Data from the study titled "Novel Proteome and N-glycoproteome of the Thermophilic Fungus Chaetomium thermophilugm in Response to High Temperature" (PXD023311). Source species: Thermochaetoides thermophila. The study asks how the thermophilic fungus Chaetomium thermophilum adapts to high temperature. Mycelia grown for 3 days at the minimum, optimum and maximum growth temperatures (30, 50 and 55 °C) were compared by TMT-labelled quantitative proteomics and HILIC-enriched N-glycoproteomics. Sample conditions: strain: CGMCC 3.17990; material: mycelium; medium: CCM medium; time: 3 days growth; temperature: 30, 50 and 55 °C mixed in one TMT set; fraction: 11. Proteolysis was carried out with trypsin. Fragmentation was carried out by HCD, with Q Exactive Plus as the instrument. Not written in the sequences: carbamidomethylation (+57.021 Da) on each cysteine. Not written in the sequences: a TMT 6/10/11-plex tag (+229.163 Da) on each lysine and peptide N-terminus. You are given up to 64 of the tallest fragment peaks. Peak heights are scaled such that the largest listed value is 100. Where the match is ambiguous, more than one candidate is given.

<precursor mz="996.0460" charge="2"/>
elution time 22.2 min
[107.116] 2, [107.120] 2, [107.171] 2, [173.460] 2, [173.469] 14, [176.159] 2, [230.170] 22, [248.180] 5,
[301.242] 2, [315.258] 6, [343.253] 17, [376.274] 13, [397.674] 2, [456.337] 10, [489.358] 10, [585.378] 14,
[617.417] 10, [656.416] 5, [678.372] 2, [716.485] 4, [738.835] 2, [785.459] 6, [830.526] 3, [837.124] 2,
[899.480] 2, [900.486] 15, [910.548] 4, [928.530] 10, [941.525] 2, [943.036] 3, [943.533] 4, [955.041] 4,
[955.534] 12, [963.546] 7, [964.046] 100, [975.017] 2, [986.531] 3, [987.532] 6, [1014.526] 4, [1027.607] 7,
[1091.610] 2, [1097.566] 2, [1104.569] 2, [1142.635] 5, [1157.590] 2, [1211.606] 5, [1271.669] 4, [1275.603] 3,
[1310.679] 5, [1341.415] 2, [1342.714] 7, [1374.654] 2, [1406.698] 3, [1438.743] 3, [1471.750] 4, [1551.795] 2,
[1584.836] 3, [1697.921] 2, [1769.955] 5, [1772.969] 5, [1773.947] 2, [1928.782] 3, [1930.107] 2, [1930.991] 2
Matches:
#1 LIEAEDNM[Oxidation]NVQLK | 99%
PTMs: oxidation on M8
Formula: C80[13C]8H149N19[15N]2O28S
Bonds covered: 12 of 12
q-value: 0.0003
Taxon: Chaetomium thermophilum
Order not shown by the fragments: none
Peak assignments: 376.27 [y1], 489.36 [y2], 617.42 [y3], 716.49 [y4], 830.53 [y5], 1091.61 [y7], 1406.70 [y10], 343.25 [b1], 456.34 [b2], 585.38 [b3], 656.42 [b4], 785.46 [b5], 900.49 [b6], 1014.53 [b7], 1275.60 [b9], 1027.61 [y7-CH4SO], 1142.64 [y8-CH4SO], 1271.67 [y9-CH4SO], 1342.71 [y10-CH4SO], 1471.75 [y11-CH4SO], 1584.84 [y12-CH4SO], 1097.57 [b8-CH4SO], 1211.61 [b9-CH4SO], 1310.68 [b10-CH4SO], 315.26 [a1], 986.53 [a7], 964.05 [precursor-CH4SO++], 987.53 [precursor-NH3++], 230.17 [intact tag]